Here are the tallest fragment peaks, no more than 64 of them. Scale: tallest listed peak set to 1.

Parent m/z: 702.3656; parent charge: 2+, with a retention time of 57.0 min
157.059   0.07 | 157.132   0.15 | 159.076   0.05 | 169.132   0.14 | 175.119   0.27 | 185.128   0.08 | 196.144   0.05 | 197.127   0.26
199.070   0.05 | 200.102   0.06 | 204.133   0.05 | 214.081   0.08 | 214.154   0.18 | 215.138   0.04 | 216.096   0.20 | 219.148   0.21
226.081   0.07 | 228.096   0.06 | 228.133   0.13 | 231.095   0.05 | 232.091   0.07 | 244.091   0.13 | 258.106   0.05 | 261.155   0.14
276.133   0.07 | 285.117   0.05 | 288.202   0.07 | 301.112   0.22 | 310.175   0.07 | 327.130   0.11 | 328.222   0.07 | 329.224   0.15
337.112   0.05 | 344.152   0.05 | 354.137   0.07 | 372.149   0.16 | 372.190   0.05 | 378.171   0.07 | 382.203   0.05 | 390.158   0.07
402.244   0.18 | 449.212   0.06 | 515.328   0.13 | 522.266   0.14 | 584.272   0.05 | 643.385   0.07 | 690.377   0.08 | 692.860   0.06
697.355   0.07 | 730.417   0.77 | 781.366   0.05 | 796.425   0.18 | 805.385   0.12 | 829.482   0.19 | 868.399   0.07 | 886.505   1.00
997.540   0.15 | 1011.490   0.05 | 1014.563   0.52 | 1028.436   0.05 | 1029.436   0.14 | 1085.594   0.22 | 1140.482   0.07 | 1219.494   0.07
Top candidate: SGSSAQGVSQINLR 99%
Chemical formula: C56H98N20O22; Calculated mass: 1402.7165 Da; Precursor error: +0.1 ppm; Backbone bonds with an ion: 11 of 13; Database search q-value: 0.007; Observed mass: 1402.717 Da; Peptide ends: one end was not made by the enzyme
Peaks accounted for:
157.059   0.07 = ? | 157.132   0.15 = ? | 159.076   0.05 = SA internal | 169.132   0.14 = ? | 175.119   0.27 = y1 | 185.128   0.08 = ? | 196.144   0.05 = ? | 197.127   0.26 = ?
199.070   0.05 = ? | 200.102   0.06 = AQ internal | 204.133   0.05 = ? | 214.081   0.08 = b3-H2O | 214.154   0.18 = ? | 215.138   0.04 = ? | 216.096   0.20 = SQ internal | 219.148   0.21 = ?
226.081   0.07 = ? | 228.096   0.06 = ? | 228.133   0.13 = IN internal | 231.095   0.05 = ? | 232.091   0.07 = b3 | 244.091   0.13 = ? | 258.106   0.05 = ? | 261.155   0.14 = ?
276.133   0.07 = ? | 285.117   0.05 = ? | 288.202   0.07 = y2 | 301.112   0.22 = b4-H2O | 310.175   0.07 = ? | 327.130   0.11 = ? | 328.222   0.07 = ? | 329.224   0.15 = ?
337.112   0.05 = ? | 344.152   0.05 = SAQG internal | 354.137   0.07 = ? | 372.149   0.16 = b5-H2O | 372.190   0.05 = ? | 378.171   0.07 = ? | 382.203   0.05 = ? | 390.158   0.07 = b5
402.244   0.18 = y3 | 449.212   0.06 = ? | 515.328   0.13 = y4 | 522.266   0.14 = ? | 584.272   0.05 = ? | 643.385   0.07 = y5 | 690.377   0.08 = ? | 692.860   0.06 = ?
697.355   0.07 = ? | 730.417   0.77 = y6 | 781.366   0.05 = ? | 796.425   0.18 = ? | 805.385   0.12 = ? | 829.482   0.19 = y7 | 868.399   0.07 = ? | 886.505   1.00 = y8
997.540   0.15 = y9-NH3 | 1011.490   0.05 = ? | 1014.563   0.52 = y9 | 1028.436   0.05 = ? | 1029.436   0.14 = ? | 1085.594   0.22 = y10 | 1140.482   0.07 = ? | 1219.494   0.07 = ?

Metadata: Proteolysis: trypsin. MS/MS on Q Exactive, fragmentation by HCD.